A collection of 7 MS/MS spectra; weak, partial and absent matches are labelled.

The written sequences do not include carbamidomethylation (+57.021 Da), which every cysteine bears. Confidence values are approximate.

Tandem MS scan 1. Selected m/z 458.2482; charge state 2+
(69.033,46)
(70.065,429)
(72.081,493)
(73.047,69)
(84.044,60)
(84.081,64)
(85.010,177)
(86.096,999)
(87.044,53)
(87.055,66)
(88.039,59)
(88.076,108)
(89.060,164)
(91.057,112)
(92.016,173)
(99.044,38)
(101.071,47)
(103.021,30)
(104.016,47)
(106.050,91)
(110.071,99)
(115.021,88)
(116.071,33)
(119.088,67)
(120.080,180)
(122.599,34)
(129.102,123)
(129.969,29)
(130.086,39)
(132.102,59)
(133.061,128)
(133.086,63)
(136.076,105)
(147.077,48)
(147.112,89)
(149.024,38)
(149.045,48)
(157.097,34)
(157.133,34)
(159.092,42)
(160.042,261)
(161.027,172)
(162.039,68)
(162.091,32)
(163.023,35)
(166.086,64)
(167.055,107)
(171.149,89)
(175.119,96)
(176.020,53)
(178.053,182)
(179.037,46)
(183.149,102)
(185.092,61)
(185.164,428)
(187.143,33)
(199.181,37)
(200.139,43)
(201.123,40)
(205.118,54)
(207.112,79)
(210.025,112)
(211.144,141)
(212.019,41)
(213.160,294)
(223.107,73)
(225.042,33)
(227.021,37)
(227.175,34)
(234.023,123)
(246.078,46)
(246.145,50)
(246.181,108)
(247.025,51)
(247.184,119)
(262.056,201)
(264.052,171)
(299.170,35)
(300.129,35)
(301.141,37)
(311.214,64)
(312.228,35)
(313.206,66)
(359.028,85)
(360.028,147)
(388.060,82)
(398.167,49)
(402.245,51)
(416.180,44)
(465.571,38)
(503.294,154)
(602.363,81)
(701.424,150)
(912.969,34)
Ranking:
- SEPVTNIR (50%)
- anything else (50%)
Labelled peaks:
175.119  y1 +R
402.245  y3 +NI
503.294  y4 +T
602.363  y5 +V
70.065  Imm-P
72.081  Imm-V
84.044  Imm-E-18
86.096  Imm-L/I
87.055  Imm-N

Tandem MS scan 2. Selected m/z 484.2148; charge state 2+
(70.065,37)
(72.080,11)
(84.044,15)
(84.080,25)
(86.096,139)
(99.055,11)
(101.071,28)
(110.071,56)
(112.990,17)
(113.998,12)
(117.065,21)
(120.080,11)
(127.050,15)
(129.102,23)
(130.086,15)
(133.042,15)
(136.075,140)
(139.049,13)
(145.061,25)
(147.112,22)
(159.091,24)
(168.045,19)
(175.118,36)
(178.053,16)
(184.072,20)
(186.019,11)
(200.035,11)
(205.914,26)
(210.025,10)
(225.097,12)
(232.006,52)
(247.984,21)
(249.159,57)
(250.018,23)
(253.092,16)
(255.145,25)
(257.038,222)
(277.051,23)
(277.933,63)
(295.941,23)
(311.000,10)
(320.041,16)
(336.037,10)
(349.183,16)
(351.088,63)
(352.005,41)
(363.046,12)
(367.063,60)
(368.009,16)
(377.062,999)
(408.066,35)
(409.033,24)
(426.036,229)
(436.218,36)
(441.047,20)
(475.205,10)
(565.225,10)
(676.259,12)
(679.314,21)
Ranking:
- GSGSGWSSSR (75%)
- anything else (25%)
Labelled peaks:
175.118  y1 +R
349.183  y3 +SS
436.218  y4 +S
679.314  y6 +GW
145.061  b2 +GS
127.050  b2-18
184.072  b3-18
117.065  a2
475.205  parent-18^2+
159.091  Imm-W

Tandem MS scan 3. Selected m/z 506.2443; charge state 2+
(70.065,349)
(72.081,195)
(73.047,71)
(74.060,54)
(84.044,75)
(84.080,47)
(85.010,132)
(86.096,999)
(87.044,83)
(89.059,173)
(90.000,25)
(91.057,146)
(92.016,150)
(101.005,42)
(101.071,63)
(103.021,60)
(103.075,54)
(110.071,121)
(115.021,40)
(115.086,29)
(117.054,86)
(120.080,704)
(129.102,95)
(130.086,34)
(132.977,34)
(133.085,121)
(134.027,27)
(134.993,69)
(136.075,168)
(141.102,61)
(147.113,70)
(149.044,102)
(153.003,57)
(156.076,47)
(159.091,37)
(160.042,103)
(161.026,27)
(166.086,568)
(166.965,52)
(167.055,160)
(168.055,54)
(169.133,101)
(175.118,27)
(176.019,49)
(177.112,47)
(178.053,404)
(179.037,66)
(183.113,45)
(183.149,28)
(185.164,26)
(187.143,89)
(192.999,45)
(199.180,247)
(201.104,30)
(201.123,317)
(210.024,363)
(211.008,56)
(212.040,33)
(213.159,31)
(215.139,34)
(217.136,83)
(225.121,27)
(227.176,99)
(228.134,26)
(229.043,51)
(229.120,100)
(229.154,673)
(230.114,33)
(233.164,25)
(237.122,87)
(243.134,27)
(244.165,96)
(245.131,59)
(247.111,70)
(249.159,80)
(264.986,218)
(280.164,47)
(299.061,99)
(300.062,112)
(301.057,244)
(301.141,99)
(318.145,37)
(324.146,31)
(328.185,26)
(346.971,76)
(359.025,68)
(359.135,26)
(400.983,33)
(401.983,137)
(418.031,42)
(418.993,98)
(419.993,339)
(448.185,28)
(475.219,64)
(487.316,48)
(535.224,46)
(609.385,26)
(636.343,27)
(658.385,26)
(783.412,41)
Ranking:
- DIVM(ox)TQAAF (25%)
- anything else (75%)
Labelled peaks:
166.086  y1 +F
237.122  y2 +A
229.120  b2 +DI
328.185  b3 +V
475.219  b4 +M(ox)
201.123  a2
448.185  int(M(ox)TQA)
72.081  Imm-V
74.060  Imm-T
84.044  Imm-Q-17
86.096  Imm-L/I
101.071  Imm-Q
120.080  Imm-F

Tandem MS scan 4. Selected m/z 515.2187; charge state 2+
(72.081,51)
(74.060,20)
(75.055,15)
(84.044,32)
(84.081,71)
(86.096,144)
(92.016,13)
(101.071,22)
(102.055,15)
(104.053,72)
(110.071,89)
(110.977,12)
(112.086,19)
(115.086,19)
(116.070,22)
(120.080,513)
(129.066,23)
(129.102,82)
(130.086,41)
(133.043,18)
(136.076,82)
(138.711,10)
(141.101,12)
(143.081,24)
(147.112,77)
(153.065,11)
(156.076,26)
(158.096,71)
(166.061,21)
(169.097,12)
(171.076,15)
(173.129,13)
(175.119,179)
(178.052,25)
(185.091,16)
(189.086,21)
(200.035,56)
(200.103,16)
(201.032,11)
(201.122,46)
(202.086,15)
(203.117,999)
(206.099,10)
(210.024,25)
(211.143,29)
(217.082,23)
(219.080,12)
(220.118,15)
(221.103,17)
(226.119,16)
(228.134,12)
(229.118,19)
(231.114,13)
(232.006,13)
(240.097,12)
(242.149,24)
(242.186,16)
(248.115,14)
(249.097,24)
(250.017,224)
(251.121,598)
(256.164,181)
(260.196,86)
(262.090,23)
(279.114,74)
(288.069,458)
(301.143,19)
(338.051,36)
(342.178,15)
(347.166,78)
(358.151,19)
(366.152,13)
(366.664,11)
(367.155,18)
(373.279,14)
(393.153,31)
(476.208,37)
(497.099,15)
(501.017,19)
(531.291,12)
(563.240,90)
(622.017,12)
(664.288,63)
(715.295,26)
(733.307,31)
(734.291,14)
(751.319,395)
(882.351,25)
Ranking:
- FMSTSEGDR (75%)
- anything else (25%)
Labelled peaks:
175.119  y1 +R
347.166  y3 +GD
476.208  y4 +E
563.240  y5 +S
664.288  y6 +T
751.319  y7 +S
882.351  y8 +M
279.114  b2 +FM
733.307  y7-18
734.291  y7-17
367.155  y7-18^2+
251.121  a2
74.060  Imm-T
84.044  Imm-E-18
102.055  Imm-E
104.053  Imm-M
112.086  Imm-R-17
120.080  Imm-F

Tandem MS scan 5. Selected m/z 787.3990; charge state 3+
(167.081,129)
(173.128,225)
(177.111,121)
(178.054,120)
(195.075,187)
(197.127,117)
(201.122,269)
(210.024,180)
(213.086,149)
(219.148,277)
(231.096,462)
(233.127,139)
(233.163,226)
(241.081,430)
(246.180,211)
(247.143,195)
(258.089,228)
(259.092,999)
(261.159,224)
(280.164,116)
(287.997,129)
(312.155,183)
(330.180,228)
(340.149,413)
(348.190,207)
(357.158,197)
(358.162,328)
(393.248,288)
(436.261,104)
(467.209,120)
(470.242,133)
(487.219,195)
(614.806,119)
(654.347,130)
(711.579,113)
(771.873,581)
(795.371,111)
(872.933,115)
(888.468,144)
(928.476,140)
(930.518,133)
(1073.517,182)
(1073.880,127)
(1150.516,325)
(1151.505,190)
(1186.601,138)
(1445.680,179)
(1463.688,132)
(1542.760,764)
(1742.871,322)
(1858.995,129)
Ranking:
- EEVFLSIPCVLGQSGITDFVK + a sodium ion in place of a proton (+21.982 Da) (site open) (90%)
Organism: Mus musculus
Labelled peaks:
246.180  y2 +VK
393.248  y3 +F
197.127  y3^2+
1073.517  y10
1186.601  y11 +L
1445.680  y13 +CV
1542.760  y14 +P
771.873  y14^2+
1742.871  y16 +SI
928.476  y17^2+ +L
259.092  b2 +EE
358.162  b3 +V
241.081  b2-18
340.149  b3-18
487.219  b4-18
231.096  a2
173.128  int(LS-28)
201.122  int(LS)
219.148  int(VF-28)
233.163  int(FL-28)
247.143  int(VF)
258.089  int(PC)
261.159  int(FL)
330.180  int(FLS-18)
348.190  int(FLS)
357.158  int(PCV)
470.242  int(IPCV)

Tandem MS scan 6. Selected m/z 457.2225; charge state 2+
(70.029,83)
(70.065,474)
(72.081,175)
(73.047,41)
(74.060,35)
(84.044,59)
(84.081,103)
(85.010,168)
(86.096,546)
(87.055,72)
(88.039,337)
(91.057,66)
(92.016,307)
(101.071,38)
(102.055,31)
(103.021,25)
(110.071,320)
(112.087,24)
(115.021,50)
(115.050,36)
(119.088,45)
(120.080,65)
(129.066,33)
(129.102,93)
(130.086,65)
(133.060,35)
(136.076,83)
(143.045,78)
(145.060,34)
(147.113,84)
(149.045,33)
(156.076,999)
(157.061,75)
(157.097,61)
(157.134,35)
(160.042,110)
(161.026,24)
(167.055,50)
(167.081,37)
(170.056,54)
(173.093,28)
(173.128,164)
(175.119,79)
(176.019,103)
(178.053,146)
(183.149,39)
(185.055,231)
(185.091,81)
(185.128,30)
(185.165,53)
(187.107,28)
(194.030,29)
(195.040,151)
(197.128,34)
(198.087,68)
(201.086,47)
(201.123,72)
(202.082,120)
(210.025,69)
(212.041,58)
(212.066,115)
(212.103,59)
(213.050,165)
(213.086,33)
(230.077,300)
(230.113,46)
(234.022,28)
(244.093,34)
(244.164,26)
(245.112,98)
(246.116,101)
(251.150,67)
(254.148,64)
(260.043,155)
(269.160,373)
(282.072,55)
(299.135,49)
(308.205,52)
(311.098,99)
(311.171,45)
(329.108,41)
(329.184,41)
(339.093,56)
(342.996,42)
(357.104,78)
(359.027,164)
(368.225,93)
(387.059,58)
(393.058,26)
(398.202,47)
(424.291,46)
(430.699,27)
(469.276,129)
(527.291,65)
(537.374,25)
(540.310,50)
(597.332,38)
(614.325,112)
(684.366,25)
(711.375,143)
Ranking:
- DNSGATVLH (99%)
Modifications: none; Mass error: +0.4 ppm; Share of listed intensity explained: 42%; Backbone bonds with an ion: 7 of 8; Organism: Mus musculus; Residues the ladder does not order: D1-N2
Labelled peaks:
156.076  y1 +H
269.160  y2 +L
368.225  y3 +V
469.276  y4 +T
540.310  y5 +A
597.332  y6 +G
684.366  y7 +S
230.077  b2 +DN
251.150  y2-18
212.066  b2-18
213.050  b2-17
357.104  b4-17
88.039  a1
202.082  a2
212.103  int(GAT-18)
230.113  int(GAT)
329.184  int(GATV)
72.081  Imm-V
74.060  Imm-T
86.096  Imm-L/I
87.055  Imm-N
110.071  Imm-H

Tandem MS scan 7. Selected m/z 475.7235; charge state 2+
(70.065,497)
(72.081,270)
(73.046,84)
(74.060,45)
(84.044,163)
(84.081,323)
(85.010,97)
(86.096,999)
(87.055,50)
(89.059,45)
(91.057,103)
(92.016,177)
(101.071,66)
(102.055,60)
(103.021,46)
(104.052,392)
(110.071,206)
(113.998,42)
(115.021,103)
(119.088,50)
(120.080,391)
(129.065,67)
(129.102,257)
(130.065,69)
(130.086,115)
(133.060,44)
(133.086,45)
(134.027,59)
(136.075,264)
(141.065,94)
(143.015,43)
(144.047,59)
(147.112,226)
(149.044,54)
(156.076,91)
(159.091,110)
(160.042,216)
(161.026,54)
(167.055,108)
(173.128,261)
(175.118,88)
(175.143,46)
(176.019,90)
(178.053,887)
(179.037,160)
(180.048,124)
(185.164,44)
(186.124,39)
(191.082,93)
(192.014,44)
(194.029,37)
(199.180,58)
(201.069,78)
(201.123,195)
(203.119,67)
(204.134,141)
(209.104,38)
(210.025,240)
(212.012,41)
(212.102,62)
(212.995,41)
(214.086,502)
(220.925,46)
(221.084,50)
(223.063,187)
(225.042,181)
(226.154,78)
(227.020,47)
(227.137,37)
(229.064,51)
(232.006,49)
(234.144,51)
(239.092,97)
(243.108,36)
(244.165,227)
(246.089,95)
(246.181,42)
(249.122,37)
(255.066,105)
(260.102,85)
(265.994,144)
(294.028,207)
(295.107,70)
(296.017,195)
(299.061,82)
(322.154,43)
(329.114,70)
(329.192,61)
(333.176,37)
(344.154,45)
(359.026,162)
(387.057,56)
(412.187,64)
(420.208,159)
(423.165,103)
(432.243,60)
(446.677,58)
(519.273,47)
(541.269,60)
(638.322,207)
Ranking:
- MNWVSEGK (90%)
Modifications: none; Mass error: -0.3 ppm; Share of listed intensity explained: 20%; Backbone bonds with an ion: 6 of 7; Organism: Mus musculus; Residues the ladder does not order: M1-N2
Labelled peaks:
147.112  y1 +K
204.134  y2 +G
333.176  y3 +E
420.208  y4 +S
519.273  y5 +V
246.089  b2 +MN
129.102  y1-18
130.086  y1-17
186.124  y2-18
229.064  b2-17
72.081  Imm-V
84.044  Imm-E-18
84.081  Imm-K-17
87.055  Imm-N
102.055  Imm-E
104.052  Imm-M
159.091  Imm-W

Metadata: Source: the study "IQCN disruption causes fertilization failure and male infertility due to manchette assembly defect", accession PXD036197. The sample material stems from Mus musculus. Digestion: trypsin. Note that the instrument was Q Exactive HF. Fragment m/z values are singly charged equivalents where a charge could be assigned, and as recorded otherwise.